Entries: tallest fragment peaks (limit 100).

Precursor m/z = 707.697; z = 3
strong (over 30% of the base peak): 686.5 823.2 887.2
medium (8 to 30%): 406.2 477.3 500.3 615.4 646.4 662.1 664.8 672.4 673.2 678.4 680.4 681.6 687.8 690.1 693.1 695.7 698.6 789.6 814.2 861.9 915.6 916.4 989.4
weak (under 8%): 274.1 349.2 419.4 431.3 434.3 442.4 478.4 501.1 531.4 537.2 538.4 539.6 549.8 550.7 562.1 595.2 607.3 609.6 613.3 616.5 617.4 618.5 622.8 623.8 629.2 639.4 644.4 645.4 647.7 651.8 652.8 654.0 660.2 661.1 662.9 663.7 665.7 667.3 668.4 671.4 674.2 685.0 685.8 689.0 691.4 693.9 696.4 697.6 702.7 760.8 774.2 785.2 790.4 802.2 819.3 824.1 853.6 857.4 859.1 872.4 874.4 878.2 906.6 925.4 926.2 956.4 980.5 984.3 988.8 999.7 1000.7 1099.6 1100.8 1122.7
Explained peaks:
- y3, 419.4
- y5, 615.4
- y7, 789.6
- y9, 999.7
- y13++, 672.4
- y16++, 823.2
- y18++, 887.2
- y19++, 915.6
- y20++, 989.4
- b3, 349.2
- b4, 406.2
- b5, 477.3
- b12, 1122.7
- y16-H2O++, 814.2
- y4-H2O or y9++, 500.3
- b5 M+1, 478.4
- y5 M+1, 616.5
- y7 M+1, 790.4
- y9 M+1, 1000.7
Top candidate: [Carbamyl]-TFGGAPGFSLGSPLSSPVFPR (90%)
PTMs: carbamylation on the N-terminus; Monoisotopic mass: 2120.0691 Da; Matched intensity: 36%; Cleavages seen: 10 of 20; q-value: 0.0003; Taxon: Mus musculus; Order not fixed by the main ion series: P6-F8, S9-S12, P13-L14, P17-V18, F19-R21

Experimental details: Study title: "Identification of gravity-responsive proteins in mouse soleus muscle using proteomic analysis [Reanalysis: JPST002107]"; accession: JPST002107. Sample source (organism): Mus musculus. Conditions of this sample: strain: C57BL/6J; material: soleus muscle; treatment: hypergravity. Proteins were proteolysed with trypsin. Mass spectrometer: LTQ Orbitrap Elite. Fragment m/z values are accurate only to about 0.5.